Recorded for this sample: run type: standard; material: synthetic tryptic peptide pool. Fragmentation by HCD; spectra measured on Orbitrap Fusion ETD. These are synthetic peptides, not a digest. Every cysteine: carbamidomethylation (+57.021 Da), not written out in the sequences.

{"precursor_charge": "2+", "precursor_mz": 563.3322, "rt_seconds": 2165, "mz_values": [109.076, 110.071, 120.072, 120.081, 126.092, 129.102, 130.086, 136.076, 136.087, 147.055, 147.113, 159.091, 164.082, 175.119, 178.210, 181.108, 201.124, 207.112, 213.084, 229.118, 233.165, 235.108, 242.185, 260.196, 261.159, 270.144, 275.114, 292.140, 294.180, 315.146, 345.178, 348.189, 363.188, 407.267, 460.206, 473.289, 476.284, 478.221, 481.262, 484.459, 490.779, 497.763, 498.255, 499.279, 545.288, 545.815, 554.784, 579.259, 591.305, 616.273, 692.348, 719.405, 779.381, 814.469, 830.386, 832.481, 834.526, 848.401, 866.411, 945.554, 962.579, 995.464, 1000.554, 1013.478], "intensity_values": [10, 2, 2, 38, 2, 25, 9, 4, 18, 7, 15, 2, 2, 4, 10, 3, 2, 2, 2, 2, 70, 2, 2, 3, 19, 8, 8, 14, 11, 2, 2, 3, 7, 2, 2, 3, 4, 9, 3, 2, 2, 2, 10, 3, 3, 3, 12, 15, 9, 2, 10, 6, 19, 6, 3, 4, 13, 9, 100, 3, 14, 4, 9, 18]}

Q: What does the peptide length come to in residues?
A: Its length is 8 residues.

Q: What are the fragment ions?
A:
147.113: y1
294.180: y2
407.267: y3
834.526: y6
962.579: y7
164.082: b1
292.140: b2
478.221: b3
591.305: b4
719.405: b5
832.481: b6
129.102: y1-H2O
130.086: y1-NH3
945.554: y7-NH3
473.289: y7-NH3++
275.114: b2-NH3
460.206: b3-H2O
814.469: b6-H2O
136.087: a1
110.071: H immonium
120.081: F immonium
159.091: W immonium

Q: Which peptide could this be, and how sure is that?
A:
#1 (+26.02)-HQWIKIFK [fairly high]

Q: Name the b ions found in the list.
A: b1, b2, b3, b4, b5 and b6.

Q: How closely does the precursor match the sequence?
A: Since the calculated m/z is 563.3320, the error works out to +0.3 ppm.

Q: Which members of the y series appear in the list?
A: y1, y2, y3, y6 and y7.

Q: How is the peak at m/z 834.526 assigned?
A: The peak at m/z 834.526 belongs to y6, i.e. the last 6 residues (WIKIFK), charge 1+.